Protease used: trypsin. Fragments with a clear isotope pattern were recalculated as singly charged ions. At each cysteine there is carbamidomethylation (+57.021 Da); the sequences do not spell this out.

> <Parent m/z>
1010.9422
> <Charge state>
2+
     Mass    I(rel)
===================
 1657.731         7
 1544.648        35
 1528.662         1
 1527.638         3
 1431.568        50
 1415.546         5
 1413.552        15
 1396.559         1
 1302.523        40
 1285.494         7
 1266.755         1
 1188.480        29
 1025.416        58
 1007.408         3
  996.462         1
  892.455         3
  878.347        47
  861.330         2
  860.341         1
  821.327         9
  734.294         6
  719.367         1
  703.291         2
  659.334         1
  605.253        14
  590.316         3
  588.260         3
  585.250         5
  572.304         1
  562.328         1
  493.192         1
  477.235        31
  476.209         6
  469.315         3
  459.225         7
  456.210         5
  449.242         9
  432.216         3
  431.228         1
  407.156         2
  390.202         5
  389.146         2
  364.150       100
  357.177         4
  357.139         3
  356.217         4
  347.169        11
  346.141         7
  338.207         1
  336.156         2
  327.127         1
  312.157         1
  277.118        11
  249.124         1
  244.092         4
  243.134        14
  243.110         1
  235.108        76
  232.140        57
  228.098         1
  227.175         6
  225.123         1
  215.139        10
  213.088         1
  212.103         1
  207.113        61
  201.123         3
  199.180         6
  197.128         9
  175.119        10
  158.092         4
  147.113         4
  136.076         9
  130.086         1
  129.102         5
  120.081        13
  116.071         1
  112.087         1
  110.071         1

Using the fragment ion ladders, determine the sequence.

The neutral mass is 2019.870 Da for the 2+ precursor at m/z 1010.9422.

y series, reading in from the C-terminus, initial value water plus a proton (19.018):
y1 175.119: +156.101 = R
y2 232.140: +57.021 = G
y3 347.169: +115.029 = D
y4 476.209: +129.040 = E
y5 605.253: +129.044 = E
y6 734.294: +129.041 = E
y7 821.327: +87.033 = S
y8 878.347: +57.020 = G
y9 1025.416: +147.069 = F
y10 1188.480: +163.064 = Y
y11 1302.523: +114.043 = N
y12 1431.568: +129.045 = E
y13 1544.648: +113.080 = L/I
y14 1657.731: +113.083 = L/I
Step from the last y ion to MH+: 363.15 = a gap, left open

The b series is read from the N-terminus and starts from a proton (1.007):
b2 235.108: +234.101 = possibly A + Y, or F + S, or H + P (order not shown)
b3 364.150: +129.042 = E
b4 477.235: +113.085 = L/I
b5 590.316: +113.081 = L/I
b6 719.367: +129.051 = E
b8 996.462: +277.095 = possibly N + Y (order not shown)

Combined: (234.101 Da)ELLENYFGSEEEDGR. These steps give only the mass of each gap. Read L as L or I.

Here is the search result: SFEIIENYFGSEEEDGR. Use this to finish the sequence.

234.101 = SF (calculated 234.100)
The whole peptide comes to 2019.870 Da, against 2019.870 measured.

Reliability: 99%
Fragment assignments: 175.119 (y(1)); 232.140 (y(2)); 347.169 (y(3)); 476.209 (y(4)); 605.253 (y(5)); 734.294 (y(6)); 821.327 (y(7)); 878.347 (y(8)); 1025.416 (y(9)); 1188.480 (y(10)); 1302.523 (y(11)); 1431.568 (y(12)); 1544.648 (y(13)); 1657.731 (y(14)); 235.108 (b(2)); 364.150 (b(3)); 477.235 (b(4)); 590.316 (b(5)); 719.367 (b(6)); 996.462 (b(8)); 158.092 (y(1)-NH3); 860.341 (y(8)-H2O); 1007.408 (y(9)-H2O); 1285.494 (y(11)-NH3); 1413.552 (y(12)-H2O); 346.141 (b(3)-H2O); 459.225 (b(4)-H2O); 572.304 (b(5)-H2O); 207.113 (a(2)); 336.156 (a(3)); 449.242 (a(4)); 199.180 (internal II-CO); 215.139 (internal EI-CO); 225.123 (internal EI-H2O); 227.175 (internal II); 243.134 (internal EI); 244.092 (internal EN); 249.124 (internal FE-CO); 277.118 (internal FE); 338.207 (internal EII-H2O); 356.217 (internal EII); 357.177 (internal IEN); 389.146 (internal ENY-H2O); 390.202 (internal FEI); 407.156 (internal ENY); 112.087 (immonium R-NH3); 120.081 (immonium F); 136.076 (immonium Y)